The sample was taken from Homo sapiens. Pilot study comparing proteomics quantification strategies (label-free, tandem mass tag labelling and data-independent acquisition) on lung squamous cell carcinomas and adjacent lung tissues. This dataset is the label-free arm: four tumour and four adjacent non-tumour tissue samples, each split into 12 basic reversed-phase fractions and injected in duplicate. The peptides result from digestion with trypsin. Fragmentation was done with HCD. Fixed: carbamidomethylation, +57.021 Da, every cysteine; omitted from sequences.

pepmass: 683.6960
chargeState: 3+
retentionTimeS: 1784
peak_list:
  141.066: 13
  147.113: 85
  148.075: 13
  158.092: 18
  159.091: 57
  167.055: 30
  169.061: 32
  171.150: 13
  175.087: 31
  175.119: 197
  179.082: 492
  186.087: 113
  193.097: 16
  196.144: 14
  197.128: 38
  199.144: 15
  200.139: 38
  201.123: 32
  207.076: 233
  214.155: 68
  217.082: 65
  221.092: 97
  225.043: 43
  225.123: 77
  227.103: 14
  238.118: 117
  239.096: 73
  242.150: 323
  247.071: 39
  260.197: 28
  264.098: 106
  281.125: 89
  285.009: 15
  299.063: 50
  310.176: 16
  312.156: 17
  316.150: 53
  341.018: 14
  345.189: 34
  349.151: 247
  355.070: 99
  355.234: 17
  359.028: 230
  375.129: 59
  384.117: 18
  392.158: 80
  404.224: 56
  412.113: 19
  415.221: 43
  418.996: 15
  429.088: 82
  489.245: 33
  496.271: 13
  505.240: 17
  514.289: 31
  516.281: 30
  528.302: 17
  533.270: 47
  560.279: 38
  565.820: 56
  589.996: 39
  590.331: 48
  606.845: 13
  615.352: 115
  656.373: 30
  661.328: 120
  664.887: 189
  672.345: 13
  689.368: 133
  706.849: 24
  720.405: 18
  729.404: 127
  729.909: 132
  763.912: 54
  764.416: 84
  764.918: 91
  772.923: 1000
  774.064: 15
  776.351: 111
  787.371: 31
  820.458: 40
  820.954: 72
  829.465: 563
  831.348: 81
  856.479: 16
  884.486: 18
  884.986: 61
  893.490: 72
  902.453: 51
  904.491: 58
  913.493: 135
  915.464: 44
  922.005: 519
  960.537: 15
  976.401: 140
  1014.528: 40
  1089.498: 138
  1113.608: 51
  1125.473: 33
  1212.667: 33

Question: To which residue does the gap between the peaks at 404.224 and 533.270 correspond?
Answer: Gap of 129.046 observed, consistent with residue mass 129.043 for glutamate (E).

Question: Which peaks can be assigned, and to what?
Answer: y1 +R (175.119), y3 +TQ (404.224), y4 +E (533.270), y5 +R (689.368), y5++ (345.189), y8++ +VKD (516.281), y9++ +V (565.820), y10++ +V (615.352), y11++ +V (664.887), y12++ +E (729.404), y13++ +S (772.923), y14++ +I (829.465), y15++ +Q (893.490), y16++ +G (922.005), b1 +[Carbamyl]-Y (207.076), b2 +G (264.098), b3 +Q (392.158), b4 +I (505.240), y1-NH3 (158.092), y5-NH3 (672.345), y6-NH3 (787.371), y7-NH3 (915.464), y8-NH3 (1014.528), y9-NH3 (1113.608), y10-NH3 (1212.667), y10-NH3++ (606.845), y11-NH3++ (656.373), y12-H2O++ (720.405), y13-H2O++ (763.912), y13-NH3++ (764.416), y14-H2O++ (820.458), y14-NH3++ (820.954), y15-H2O++ (884.486), y15-NH3++ (884.986), y16-NH3++ (913.493), b3-NH3 (375.129), a1 (179.082), VV-CO internal (171.150), GQ internal (186.087), VV internal (199.144), IS internal (201.123), QI-CO internal (214.155), SE internal (217.082), QI internal (242.150), SEV internal (316.150), SEVV internal (415.221), y12++ 13C (729.909), y13-NH3++ 13C (764.918)

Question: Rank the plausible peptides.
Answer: [Carbamyl]-YGQISEVVVVKDRETQR
P(correct): 99%

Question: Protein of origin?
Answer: Cold-inducible RNA-binding protein (CIRBP, Q14011), residues 29 to 45.

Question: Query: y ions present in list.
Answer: y1, y3, y4, y5, y8, y9, y10, y11, y12, y13, y14, y15 and y16.

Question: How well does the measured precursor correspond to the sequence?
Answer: Taking 683.6956 as the calculated m/z, the error equals +0.5 ppm.